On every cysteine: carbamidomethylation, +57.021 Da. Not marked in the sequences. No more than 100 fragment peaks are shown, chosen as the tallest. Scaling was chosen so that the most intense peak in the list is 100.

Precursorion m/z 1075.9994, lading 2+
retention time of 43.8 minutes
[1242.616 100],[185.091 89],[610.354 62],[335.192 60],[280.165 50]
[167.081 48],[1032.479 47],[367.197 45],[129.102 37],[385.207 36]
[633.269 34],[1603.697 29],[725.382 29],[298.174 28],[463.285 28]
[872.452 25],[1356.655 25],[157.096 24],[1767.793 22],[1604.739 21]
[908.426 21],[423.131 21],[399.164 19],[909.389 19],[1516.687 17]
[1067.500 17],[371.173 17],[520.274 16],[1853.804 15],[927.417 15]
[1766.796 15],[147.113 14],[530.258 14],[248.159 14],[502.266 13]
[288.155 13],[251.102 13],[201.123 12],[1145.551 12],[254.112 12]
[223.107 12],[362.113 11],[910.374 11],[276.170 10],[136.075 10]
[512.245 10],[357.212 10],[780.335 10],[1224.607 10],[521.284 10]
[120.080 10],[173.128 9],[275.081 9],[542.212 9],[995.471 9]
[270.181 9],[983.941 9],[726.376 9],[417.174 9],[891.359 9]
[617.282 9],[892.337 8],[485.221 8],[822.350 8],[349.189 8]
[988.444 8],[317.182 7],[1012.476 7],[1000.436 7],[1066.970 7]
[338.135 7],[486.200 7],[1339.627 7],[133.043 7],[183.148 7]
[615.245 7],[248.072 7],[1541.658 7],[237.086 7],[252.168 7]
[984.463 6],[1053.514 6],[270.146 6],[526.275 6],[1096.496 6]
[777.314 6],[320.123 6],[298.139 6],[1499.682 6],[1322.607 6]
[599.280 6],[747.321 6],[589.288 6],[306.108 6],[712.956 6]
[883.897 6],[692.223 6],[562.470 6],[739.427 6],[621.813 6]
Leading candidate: PSISYSCNPLCFDFKSTK (99%)
Modifications: only the fixed ones
Formula: C95H143N23O30S2
Theoretical neutral mass: 2149.9813 Da
Error: +1.4 ppm
Intensity explained: 79%
Order not fixed by the main ion series: P1-S2
Peak assignments:
120.080,imm F
129.102,y1-H2O
133.043,imm C(cam)
136.075,imm Y
147.113,y1
157.096,a2
167.081,b2-H2O
173.128,internal SI-CO
185.091,b2
201.123,internal SI
223.107,internal SY-CO
248.072,internal SC
248.159,y2
251.102,internal SY
270.146,internal SIS-H2O
270.181,a3
275.081,internal CN
276.170,internal FK
280.165,b3-H2O
288.155,internal SIS
298.174,b3
317.182,y3-H2O
320.123,internal SYS-H2O
335.192,y3
338.135,internal SYS
357.212,a4
362.113,internal SCN
367.197,b4-H2O
371.173,internal PLC
385.207,b4
423.131,internal CFD
463.285,y4
530.258,b5-H2O
610.354,y5
617.282,b6-H2O
621.813,y10²⁺
633.269,internal PLCFD
725.382,y6
777.314,b7-H2O
780.335,internal PLCFDF
872.452,y7
883.897,y14²⁺
891.359,b8-H2O
892.337,b8-NH3
909.389,b8
927.417,y15²⁺
983.941,y16²⁺
1032.479,y8
1067.500,precursor-NH3²⁺
1145.551,y9
1224.607,y10-H2O
1242.616,y10
1339.627,y11-NH3
1356.655,y11
1499.682,y12-NH3
1516.687,y12
1541.658,b13
1603.697,y13
1766.796,y14
1767.793,y14 M+1
1853.804,y15

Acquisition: Conditions of this sample: run type: standard. Fragmentation was carried out by HCD. Sample: chemically synthesised peptides.